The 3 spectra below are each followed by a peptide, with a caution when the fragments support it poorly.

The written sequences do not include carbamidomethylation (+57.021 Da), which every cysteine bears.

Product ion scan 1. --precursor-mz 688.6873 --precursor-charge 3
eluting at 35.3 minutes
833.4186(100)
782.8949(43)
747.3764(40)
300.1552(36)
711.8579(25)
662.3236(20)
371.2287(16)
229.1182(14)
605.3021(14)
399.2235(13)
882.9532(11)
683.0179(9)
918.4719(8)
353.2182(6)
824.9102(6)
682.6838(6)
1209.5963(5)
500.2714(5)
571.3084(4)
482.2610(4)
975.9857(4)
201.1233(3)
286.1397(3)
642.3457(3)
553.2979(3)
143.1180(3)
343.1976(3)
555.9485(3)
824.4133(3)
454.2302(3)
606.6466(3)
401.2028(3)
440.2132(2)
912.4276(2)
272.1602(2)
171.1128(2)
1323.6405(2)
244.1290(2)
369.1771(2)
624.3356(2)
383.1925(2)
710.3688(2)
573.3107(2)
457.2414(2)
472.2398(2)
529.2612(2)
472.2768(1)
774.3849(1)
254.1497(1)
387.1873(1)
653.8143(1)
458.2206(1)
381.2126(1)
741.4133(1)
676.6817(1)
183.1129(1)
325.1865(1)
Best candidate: LDAVTAAVNPSLSDHGNGLGR
Chance of being right: 99%
Chemical formula: C86H142N28O31 | Backbone bonds with an ion: 12 of 20 | Precursor neutral mass: 2063.040 Da
Identified fragments: 833.4186 = y(17)^2, 782.8949 = y(16)^2, 747.3764 = y(15)^2, 300.1552 = b(3), 711.8579 = y(14)^2, 662.3236 = y(13)^2, 371.2287 = a(4), 229.1182 = b(2), 605.3021 = y(12)^2, 399.2235 = b(4), 882.9532 = y(18)^2, 683.0179 = precursor-NH3^3, 918.4719 = y(19)^2, 824.9102 = y(17)-NH3^2, 682.6838 = precursor-H2O^3, 1209.5963 = y(12), 500.2714 = b(5), 571.3084 = b(6), 482.2610 = b(5)-H2O, 975.9857 = y(20)^2, 201.1233 = a(2), 286.1397 = DAV internal, 642.3457 = b(7), 553.2979 = b(6)-H2O, 143.1180 = AV-CO internal, 343.1976 = AVTA internal, 824.4133 = y(17)-H2O^2, 912.4276 = y(9), 272.1602 = a(3), 171.1128 = AV internal, 1323.6405 = y(13), 244.1290 = TAA internal, 624.3356 = b(7)-H2O, 710.3688 = y(7), 573.3107 = y(6), 472.2768 = a(5), 774.3849 = y(16)-NH3^2, 387.1873 = DAVT internal, 653.8143 = y(13)-NH3^2, 381.2126 = b(4)-H2O, 741.4133 = b(8)

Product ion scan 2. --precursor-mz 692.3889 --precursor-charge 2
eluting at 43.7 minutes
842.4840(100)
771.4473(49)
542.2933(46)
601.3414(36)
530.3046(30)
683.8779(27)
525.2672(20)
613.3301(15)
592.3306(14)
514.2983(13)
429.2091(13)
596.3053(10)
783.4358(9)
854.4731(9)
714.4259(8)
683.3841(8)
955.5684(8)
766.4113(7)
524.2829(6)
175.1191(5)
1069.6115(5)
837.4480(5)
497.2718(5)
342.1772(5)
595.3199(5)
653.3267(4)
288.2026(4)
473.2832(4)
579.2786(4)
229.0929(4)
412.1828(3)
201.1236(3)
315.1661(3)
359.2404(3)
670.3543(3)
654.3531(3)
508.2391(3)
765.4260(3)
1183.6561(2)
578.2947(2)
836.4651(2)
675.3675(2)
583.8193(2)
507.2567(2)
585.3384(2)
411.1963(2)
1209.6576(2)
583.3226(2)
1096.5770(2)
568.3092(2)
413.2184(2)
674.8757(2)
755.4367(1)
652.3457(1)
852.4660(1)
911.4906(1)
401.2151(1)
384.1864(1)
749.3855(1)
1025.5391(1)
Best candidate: SLNNIAGLAGNALR
Chance of being right: 99%
Chemical formula: C58H102N20O19 | Backbone bonds with an ion: 12 of 13 | Precursor neutral mass: 1382.763 Da
Identified fragments: 842.4840 = y(9), 771.4473 = y(8), 542.2933 = b(5), 601.3414 = y(6), 530.3046 = y(5), 683.8779 = precursor-NH3^2, 525.2672 = b(5)-NH3, 613.3301 = b(6), 592.3306 = y(12)^2, 514.2983 = a(5), 429.2091 = b(4), 596.3053 = b(6)-NH3, 783.4358 = b(8), 854.4731 = b(9), 714.4259 = y(7), 683.3841 = precursor-H2O^2, 955.5684 = y(10), 766.4113 = b(8)-NH3, 524.2829 = b(5)-H2O, 175.1191 = y(1), 1069.6115 = y(11), 837.4480 = b(9)-NH3, 342.1772 = LNN internal, 595.3199 = b(6)-H2O, 653.3267 = b(7)-NH3, 288.2026 = y(2), 473.2832 = y(4), 229.0929 = NN internal, 412.1828 = b(4)-NH3, 201.1236 = b(2), 315.1661 = b(3), 359.2404 = y(3), 670.3543 = b(7), 765.4260 = b(8)-H2O, 1183.6561 = y(12), 836.4651 = b(9)-H2O, 583.8193 = y(12)-NH3^2, 585.3384 = a(6), 411.1963 = b(4)-H2O, 1209.6576 = b(13), 1096.5770 = b(12), 755.4367 = a(8), 652.3457 = b(7)-H2O, 911.4906 = b(10), 401.2151 = a(4), 1025.5391 = b(11)

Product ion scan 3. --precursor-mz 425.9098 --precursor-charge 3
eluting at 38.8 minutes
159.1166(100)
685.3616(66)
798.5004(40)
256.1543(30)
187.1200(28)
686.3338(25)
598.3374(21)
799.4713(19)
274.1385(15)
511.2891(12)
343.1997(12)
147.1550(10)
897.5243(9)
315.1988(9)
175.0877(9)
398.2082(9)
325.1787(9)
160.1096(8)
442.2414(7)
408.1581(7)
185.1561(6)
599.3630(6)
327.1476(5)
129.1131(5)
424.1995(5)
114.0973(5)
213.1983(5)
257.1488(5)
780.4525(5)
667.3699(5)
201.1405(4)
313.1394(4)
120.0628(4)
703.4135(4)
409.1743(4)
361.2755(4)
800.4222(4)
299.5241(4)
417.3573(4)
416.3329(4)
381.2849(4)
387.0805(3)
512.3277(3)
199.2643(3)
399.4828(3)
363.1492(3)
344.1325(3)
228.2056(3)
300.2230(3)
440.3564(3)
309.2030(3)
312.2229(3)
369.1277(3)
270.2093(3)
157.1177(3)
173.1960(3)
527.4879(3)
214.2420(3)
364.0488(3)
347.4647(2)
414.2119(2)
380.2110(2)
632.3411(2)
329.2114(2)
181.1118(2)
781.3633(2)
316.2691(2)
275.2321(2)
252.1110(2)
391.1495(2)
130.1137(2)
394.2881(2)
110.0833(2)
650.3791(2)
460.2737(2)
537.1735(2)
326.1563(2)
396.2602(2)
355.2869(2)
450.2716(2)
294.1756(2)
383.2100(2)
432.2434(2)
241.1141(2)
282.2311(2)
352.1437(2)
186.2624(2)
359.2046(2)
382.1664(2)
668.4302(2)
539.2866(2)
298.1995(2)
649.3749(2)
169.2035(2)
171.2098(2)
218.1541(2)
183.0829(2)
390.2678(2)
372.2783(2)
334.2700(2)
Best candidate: SVSSVLSSLTPAK
Chance of being right: 75%
Precursor neutral mass: 1274.708 Da
Identified fragments: 799.4713 = y(8)-NH3, 274.1385 = b(3), 343.1997 = y(7)-H2O^2, 897.5243 = y(9)-H2O, 315.1988 = y(3), 218.1541 = y(2)

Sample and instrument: The sample: run type: standard. MS/MS fragmentation: HCD. Origin: chemical peptide synthesis.